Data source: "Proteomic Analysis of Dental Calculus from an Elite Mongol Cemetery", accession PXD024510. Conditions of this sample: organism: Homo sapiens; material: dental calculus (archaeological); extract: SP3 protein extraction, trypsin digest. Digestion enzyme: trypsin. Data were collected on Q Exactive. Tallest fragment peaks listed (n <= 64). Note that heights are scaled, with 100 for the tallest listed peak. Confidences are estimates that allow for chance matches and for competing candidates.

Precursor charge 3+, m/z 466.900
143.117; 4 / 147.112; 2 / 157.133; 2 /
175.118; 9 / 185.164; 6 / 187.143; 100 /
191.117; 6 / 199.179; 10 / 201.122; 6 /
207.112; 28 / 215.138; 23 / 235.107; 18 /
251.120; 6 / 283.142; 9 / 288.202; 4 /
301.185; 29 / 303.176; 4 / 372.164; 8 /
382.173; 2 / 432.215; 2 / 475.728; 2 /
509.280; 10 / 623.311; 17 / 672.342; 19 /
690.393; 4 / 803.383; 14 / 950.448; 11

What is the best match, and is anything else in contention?
TLYAFMYAHPGK (99%)

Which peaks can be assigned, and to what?
147.112	y1
187.143	a2
207.112	int YA-CO
215.138	b2
235.107	int YA
301.185	y3
372.164	int YAH
382.173	int YAF
475.728	y8++
509.280	y5
672.342	y6
803.383	y7
950.448	y8